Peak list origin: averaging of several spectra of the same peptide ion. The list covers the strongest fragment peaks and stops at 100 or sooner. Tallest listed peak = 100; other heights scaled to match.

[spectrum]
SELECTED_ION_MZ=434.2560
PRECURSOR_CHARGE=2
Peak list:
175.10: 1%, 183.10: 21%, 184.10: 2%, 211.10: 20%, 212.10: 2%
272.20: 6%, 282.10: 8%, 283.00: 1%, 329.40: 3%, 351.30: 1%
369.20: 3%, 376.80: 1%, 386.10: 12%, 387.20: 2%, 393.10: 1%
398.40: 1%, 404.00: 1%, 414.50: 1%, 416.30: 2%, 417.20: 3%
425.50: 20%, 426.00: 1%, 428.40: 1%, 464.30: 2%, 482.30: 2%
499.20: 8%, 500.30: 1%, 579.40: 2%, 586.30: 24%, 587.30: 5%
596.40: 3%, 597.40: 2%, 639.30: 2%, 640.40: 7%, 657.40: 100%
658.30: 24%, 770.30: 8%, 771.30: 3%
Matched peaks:
m/z 183.10: a2
m/z 211.10: b2
m/z 272.20: y2
m/z 282.10: b3
m/z 329.40: y6(2+)
m/z 386.10: y3
m/z 387.20: y3 13C
m/z 425.50: prec-18(2+)
m/z 464.30: b5-18
m/z 499.20: y4
m/z 500.30: y4 13C
m/z 586.30: y5
m/z 587.30: y5 13C
m/z 596.40: b6
m/z 639.30: y6-18
m/z 640.40: y6-17
m/z 657.40: y6
m/z 658.30: y6 13C
m/z 770.30: y7
m/z 771.30: y7 13C
Assignment: PLASLNPR, probability 0.99
Modifications: none
Bond coverage: 6 of 7
Source protein: Oligopeptide transport ATP-binding protein OppF (oppF, P77737)
Residues: 110-117
Species: Escherichia coli

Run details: The sample comes from Escherichia coli. Fragmentation was carried out by CID. MS2 resolution: low (0.5 m/z tolerance).